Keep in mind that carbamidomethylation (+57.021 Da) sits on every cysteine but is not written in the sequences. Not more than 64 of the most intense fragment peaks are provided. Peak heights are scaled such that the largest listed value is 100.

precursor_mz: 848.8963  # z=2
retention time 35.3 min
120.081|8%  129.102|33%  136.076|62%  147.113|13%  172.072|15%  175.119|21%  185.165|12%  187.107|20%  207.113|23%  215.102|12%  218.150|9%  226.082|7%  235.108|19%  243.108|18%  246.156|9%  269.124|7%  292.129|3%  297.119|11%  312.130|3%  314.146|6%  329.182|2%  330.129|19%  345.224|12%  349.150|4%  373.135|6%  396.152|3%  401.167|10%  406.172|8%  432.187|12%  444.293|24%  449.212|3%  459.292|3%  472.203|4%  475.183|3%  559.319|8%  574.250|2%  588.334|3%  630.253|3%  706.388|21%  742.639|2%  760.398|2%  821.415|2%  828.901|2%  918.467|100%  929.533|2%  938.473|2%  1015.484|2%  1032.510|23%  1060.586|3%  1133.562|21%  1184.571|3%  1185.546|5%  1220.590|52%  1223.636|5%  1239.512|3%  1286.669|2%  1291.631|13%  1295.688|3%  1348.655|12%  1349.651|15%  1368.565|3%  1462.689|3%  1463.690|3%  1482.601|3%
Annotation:
120.081,imm. F
136.076,imm. Y
172.072,int NG
175.119,y1
187.107,int DV-CO
207.113,a2
215.102,int DV
235.108,b2
243.108,int ANG
246.156,y2
314.146,int ANGA
345.224,y3
349.150,b3
406.172,b4
444.293,y4
475.183,int PDFD
559.319,y5
574.250,int PDFDV
706.388,y6
821.415,y7
918.467,y8
1015.484,y9-NH3
1032.510,y9
1133.562,y10
1220.590,y11
1291.631,y12
1348.655,y13
1349.651,y13 isotope
1462.689,y14
1463.690,y14 isotope
Suggested sequence: YANGASTNPDFDVVAR [fairly high, 90%]
Mods: none | Theoretical neutral mass: 1695.7853 Da | Precursor error: -4.3 ppm | Intensity explained: 72% | Bonds covered: 14 of 15 | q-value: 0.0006 | Precursor neutral mass: 1695.778 Da

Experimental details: Cleaved with trypsin. What were the spectra measured on? Q Exactive HF.